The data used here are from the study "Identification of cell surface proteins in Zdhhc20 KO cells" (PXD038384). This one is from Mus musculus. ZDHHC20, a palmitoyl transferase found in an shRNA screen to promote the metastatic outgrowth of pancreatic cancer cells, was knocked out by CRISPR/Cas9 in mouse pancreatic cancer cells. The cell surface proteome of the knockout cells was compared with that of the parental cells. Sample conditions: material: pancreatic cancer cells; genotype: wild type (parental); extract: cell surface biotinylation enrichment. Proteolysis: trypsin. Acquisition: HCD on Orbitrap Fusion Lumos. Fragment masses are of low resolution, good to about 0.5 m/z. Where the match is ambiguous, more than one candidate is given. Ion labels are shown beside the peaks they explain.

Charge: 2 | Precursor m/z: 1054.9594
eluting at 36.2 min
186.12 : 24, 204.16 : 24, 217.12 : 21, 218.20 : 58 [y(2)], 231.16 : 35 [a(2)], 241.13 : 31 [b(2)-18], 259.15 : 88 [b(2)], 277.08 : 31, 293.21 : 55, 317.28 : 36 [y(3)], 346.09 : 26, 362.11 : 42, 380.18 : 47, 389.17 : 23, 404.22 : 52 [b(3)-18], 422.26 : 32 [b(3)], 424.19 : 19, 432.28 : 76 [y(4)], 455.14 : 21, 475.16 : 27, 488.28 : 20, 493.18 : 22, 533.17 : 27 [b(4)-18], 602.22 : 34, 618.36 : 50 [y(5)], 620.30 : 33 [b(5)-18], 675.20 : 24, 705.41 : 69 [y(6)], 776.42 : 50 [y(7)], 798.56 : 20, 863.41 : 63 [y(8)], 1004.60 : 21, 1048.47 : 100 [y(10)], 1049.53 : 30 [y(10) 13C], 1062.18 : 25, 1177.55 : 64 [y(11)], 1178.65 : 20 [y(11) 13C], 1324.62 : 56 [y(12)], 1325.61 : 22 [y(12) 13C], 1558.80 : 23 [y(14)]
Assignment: EEYESFFEGQSASWDVAK
Confidence in the match: very strong
Mods: none
Precursor error: +1.5 ppm
Share of listed intensity explained: 66%
Bonds covered: 13 of 17
Precursor neutral mass: 2107.904 Da
Stretches of unproven order: S5-F6, G9-Q10, A17-K18